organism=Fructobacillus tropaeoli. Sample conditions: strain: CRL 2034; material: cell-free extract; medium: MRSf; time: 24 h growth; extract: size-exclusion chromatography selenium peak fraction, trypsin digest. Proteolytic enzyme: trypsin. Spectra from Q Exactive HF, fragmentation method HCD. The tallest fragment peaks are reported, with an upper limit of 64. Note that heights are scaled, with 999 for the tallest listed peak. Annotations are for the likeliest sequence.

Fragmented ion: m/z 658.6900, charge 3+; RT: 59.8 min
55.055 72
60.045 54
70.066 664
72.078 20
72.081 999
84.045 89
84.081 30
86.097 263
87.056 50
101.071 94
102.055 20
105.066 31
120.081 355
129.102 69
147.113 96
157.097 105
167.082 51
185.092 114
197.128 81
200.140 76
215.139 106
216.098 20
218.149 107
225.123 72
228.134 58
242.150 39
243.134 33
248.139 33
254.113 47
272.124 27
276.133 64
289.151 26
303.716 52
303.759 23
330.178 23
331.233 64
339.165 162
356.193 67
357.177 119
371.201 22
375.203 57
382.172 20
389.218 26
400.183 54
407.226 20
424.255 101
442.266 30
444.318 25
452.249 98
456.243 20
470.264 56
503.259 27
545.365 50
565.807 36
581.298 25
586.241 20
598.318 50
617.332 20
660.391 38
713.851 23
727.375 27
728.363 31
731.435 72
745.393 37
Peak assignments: immonium S 60.05, immonium P 70.07, immonium V 72.08, immonium E-18 84.05, immonium K-17 84.08, immonium L/I 86.10, immonium N 87.06, immonium Q 101.07, a1 102.06, immonium F 120.08, y1-18 129.10, y1 147.11, int(PS-28) 157.10, int(PS-18) 167.08, int(PS) 185.09, int(VP) 197.13, y2-18 200.14, a2 215.14, int(SQ) 216.10, y2 218.15, b2-18 225.12, int(LN) 228.13, int(IQ) 242.15, b2 243.13, int(QF-28) 248.14, int(PSS-18) 254.11, int(PSS) 272.12, int(QF) 276.13, y3 331.23, b3-18 339.17, int(NIQ) 356.19, b3 357.18, int(QFV) 375.20, int(IQF) 389.22, int(PSSQ) 400.18, a4 442.27, y4 444.32, b4-18 452.25, b4 470.26, int(NIQF) 503.26, y5 545.37, y11^2 565.81, b5-17 581.30, b5 598.32, y6 660.39, b6-18 727.38, b6-17 728.36, y7 731.44, b6 745.39
What it could be:
- ELNIQFVPSSQADTILAK	0.99
Mods: none
Molecular formula: C88H144N22O29
Matched intensity: 91%
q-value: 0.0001
Protein: Periplasmic component (PhnD) (R53137_KAKDMLNK_00803, A0ABM9MUD6)
Residues: 49-66